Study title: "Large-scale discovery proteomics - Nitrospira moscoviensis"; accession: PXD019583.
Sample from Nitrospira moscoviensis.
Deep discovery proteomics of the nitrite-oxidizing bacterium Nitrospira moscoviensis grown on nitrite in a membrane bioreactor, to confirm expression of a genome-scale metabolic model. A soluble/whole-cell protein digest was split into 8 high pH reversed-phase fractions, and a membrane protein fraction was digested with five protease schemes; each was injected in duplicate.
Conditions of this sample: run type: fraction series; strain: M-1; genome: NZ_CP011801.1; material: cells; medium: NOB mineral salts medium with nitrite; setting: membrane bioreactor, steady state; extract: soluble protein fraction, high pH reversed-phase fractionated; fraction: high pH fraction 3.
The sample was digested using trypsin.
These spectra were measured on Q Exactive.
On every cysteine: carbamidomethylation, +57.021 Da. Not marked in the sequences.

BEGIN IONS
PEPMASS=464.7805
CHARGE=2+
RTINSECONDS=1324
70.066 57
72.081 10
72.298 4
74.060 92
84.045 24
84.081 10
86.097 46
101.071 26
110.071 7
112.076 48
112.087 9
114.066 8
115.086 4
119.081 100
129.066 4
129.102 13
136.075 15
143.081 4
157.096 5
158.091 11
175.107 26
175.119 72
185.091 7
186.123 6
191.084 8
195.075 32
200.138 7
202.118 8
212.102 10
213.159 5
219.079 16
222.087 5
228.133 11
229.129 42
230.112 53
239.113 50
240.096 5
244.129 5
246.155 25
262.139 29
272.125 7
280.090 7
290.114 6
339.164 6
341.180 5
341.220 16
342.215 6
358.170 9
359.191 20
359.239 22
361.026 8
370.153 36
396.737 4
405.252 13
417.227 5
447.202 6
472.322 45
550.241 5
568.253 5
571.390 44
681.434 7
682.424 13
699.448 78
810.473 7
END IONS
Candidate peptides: {"TQQVLIAR": 0.99}
Modified residues: none | Formula: C40H73N13O12 | Monoisotopic mass: 927.5502 Da | Error: -4.0 ppm | Intensity explained: 52% | Backbone bonds with an ion: 6 of 7 | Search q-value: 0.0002 | Source protein: RNA polymerase, sigma-54 (Sigma N) factor (rpoN, A0A0K2G9L8) | Precursor neutral mass: 927.546 Da
Peak annotations:
mz,ion
74.060,a1
699.448,y6
175.119,y1
230.112,b2
86.097,immonium L/I
472.322,y4
571.390,y5
229.129,y2-NH3
101.071,immonium Q
246.155,y2
84.045,immonium Q-NH3
359.239,y3
682.424,y6-NH3
158.091,y1-NH3
228.133,internal-QV
212.102,b2-H2O
72.081,immonium V
112.087,immonium R-NH3
358.170,b3
202.118,a2
810.473,y7-NH3
200.138,internal-QV-CO
342.215,y3-NH3
213.159,internal-VL